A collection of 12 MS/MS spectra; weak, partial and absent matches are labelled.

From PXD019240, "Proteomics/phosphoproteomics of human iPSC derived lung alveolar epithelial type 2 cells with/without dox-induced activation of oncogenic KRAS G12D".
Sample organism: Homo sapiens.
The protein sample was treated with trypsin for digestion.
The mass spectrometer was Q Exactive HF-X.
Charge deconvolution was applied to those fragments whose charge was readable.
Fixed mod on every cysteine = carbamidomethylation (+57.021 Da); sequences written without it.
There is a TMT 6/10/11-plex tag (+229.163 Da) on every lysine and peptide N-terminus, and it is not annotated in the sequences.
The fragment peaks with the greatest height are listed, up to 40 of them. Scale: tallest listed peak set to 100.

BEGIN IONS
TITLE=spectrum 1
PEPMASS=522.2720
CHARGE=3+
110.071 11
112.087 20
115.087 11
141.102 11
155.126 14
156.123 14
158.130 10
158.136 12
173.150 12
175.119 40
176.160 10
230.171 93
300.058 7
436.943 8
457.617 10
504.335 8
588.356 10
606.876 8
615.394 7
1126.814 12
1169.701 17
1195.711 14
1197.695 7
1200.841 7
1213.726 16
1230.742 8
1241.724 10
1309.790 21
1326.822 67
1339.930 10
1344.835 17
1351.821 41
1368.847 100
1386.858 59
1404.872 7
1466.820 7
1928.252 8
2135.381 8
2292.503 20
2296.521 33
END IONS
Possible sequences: unassigned

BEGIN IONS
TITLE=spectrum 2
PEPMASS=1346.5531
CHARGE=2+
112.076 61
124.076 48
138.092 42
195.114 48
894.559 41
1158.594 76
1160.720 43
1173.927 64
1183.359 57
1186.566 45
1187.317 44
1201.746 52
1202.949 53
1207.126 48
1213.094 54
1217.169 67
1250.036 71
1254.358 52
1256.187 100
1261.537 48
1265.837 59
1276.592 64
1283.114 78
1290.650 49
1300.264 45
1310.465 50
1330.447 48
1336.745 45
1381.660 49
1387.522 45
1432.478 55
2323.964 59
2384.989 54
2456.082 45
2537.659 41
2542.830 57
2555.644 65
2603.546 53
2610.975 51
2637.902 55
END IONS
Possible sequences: none found

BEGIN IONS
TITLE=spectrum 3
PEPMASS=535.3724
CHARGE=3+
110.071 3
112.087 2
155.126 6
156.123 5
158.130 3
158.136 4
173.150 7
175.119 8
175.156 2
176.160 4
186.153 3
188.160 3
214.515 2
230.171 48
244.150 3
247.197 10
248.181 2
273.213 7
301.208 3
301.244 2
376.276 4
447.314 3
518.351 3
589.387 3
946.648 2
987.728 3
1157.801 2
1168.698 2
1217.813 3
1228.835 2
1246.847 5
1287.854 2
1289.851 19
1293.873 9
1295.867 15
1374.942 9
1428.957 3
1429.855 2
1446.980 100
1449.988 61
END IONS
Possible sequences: {"AKKAAAK": 0.85, "KAKAAAK": 0.05}
Elemental formula: C62[13C]16H138N14[15N]4O16
Monoisotopic mass: 1603.0956 Da
Precursor error: -0.2 ppm
Share of listed intensity explained: 21%
Species: Homo sapiens
Matched peaks for the first candidate:
| m/z | ion |
|---|---|
| 230.171 | intact tag |
| 273.213 | a1 |
| 301.208 | b1 |
| 376.276 | y1 |
| 447.314 | y2 |
| 518.351 | y3 |
| 589.387 | y4 |
| 946.648 | y5 |
| 987.728 | a3 |
| 1157.801 | b5 |
| 1228.835 | b6 |

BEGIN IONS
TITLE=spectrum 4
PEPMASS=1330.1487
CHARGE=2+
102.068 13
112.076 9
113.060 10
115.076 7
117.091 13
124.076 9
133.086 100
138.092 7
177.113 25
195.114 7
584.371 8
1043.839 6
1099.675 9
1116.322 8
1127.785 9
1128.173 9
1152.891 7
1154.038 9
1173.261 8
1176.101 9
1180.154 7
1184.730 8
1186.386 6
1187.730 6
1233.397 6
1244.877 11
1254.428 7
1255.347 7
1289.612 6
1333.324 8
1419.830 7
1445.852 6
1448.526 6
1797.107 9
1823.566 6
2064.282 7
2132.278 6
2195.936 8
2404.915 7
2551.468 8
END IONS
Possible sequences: unidentified

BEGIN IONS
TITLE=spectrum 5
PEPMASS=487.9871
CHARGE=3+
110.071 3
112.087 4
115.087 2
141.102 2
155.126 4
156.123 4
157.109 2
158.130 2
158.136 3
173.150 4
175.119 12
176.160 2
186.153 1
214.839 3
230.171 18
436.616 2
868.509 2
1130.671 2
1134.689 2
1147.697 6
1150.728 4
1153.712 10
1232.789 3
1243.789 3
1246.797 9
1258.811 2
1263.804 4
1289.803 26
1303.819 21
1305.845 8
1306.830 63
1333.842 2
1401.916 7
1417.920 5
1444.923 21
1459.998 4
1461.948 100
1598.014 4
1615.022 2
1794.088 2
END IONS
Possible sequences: {"GKTGGKAR": 0.50}
Matched peaks:
| m/z | ion |
|---|---|
| 112.087 | imm R-17 |
| 157.109 | y1-18 |
| 175.119 | y1 |
| 230.171 | intact tag |
| 1461.948 | precursor |

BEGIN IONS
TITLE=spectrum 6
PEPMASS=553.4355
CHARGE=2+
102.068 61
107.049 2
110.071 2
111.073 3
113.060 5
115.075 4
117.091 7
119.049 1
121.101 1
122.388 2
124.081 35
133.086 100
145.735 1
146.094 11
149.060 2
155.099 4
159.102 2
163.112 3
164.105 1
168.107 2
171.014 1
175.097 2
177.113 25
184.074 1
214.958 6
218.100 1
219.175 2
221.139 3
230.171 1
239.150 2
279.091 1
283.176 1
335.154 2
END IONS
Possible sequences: no peptide assigned

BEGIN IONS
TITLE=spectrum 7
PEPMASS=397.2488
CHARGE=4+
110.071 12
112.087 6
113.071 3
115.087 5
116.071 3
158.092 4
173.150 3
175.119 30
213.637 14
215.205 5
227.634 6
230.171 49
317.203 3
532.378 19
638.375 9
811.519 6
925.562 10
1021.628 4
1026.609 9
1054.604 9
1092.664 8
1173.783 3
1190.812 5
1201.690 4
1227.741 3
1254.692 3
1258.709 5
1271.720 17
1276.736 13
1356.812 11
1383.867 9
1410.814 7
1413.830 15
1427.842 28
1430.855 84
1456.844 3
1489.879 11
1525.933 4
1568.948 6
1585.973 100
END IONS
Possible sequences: {"SHKNEKR": 0.95}
Elemental formula: C60[13C]12H123N18[15N]3O18
Monoisotopic mass: 1584.9669 Da
Precursor error: -0.5 ppm
Share of listed intensity explained: 48%
Species: Homo sapiens
Matched peaks:
| m/z | ion |
|---|---|
| 110.071 | imm H |
| 112.087 | imm R-17 |
| 158.092 | y1-17 |
| 175.119 | y1 |
| 227.634 | b2(2+) |
| 230.171 | intact tag |
| 317.203 | b1 |
| 532.378 | y2 |
| 811.519 | b3 |
| 925.562 | b4 |
| 1026.609 | a5 |
| 1054.604 | b5 |
| 1585.973 | precursor |

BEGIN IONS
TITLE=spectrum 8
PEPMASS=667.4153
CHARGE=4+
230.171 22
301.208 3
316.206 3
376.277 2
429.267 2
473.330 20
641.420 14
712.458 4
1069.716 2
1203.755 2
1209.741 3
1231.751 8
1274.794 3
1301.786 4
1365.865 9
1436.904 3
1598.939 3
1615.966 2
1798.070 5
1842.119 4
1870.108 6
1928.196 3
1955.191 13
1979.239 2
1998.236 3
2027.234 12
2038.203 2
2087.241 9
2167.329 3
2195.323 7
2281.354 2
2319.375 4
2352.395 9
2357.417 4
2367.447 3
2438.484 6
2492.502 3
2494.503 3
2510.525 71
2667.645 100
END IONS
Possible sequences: {"LLQGARILGIPVIVTEQYPK": 0.60}
Matched peaks:
| m/z | ion |
|---|---|
| 230.171 | intact tag |
| 376.277 | y1 |
| 473.330 | y2 |
| 641.420 | b4 |
| 712.458 | b5 |
| 1955.191 | y15 |

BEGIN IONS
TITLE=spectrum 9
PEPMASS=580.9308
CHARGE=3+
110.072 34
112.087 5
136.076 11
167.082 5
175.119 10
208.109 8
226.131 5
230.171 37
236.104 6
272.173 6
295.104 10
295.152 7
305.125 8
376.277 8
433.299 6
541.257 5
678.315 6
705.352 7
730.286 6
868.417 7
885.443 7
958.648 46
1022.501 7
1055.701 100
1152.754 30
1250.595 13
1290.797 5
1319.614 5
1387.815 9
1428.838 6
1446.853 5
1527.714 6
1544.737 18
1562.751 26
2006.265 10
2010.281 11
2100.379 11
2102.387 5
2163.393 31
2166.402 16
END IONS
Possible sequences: none found

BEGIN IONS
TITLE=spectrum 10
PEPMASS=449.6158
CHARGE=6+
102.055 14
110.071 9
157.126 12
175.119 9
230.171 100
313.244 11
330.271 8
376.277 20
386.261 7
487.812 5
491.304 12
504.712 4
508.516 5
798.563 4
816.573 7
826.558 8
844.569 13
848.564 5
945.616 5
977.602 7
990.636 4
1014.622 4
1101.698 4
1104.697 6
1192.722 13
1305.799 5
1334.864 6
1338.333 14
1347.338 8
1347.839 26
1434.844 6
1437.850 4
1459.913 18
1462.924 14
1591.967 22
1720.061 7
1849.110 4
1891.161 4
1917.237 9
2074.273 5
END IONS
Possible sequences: no reliable match

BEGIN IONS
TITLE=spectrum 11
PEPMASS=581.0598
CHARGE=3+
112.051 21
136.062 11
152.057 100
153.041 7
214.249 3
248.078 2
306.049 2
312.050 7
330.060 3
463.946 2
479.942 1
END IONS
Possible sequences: no confident match

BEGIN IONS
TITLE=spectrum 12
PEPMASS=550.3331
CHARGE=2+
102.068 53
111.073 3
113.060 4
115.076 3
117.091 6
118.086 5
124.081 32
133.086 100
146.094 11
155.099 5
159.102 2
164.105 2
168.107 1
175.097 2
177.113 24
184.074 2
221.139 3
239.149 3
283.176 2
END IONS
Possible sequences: unidentified